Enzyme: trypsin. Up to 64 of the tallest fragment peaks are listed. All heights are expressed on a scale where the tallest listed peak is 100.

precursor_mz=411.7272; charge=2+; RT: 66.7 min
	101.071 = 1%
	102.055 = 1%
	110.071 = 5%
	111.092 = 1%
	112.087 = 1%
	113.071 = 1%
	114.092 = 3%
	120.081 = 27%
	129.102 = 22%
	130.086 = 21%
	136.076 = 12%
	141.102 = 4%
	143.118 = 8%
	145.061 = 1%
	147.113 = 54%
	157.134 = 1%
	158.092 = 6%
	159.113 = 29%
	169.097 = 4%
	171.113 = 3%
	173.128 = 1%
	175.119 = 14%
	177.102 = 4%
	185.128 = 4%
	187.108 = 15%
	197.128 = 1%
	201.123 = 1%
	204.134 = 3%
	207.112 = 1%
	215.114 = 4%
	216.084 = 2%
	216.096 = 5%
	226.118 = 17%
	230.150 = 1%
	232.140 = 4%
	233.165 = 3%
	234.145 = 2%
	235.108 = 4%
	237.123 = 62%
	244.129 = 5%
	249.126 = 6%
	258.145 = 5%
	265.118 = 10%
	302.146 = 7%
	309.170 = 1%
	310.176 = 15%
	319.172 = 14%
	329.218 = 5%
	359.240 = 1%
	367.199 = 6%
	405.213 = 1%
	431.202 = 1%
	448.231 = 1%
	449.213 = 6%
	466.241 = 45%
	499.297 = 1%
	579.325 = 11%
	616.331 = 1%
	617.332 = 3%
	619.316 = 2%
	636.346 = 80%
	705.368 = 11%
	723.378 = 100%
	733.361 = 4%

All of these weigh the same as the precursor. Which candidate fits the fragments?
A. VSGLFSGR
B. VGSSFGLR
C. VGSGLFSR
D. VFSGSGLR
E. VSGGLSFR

A; VSGLFSGR. Number of matched b and y ions: 9 for A, 4 for B, 4 for C, 2 for D and 6 for E.

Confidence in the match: confident
Ions assigned: imm R-NH3 at 112.087; imm F at 120.081; internal GL-CO at 143.118; internal SG at 145.061; y1-NH3 at 158.092; a2 at 159.113; b2-H2O at 169.097; internal GL at 171.113; y1 at 175.119; b2 at 187.108; internal FS-CO at 207.112; y2-NH3 at 215.114; b3-H2O at 226.118; y2 at 232.140; internal FS at 235.108; b3 at 244.129; internal SGL at 258.145; y3-NH3 at 302.146; y3 at 319.172; internal SGLF at 405.213; y4-H2O at 448.231; y4-NH3 at 449.213; y4 at 466.241; y5 at 579.325; y6-NH3 at 619.316; y6 at 636.346; y7-H2O at 705.368; y7 at 723.378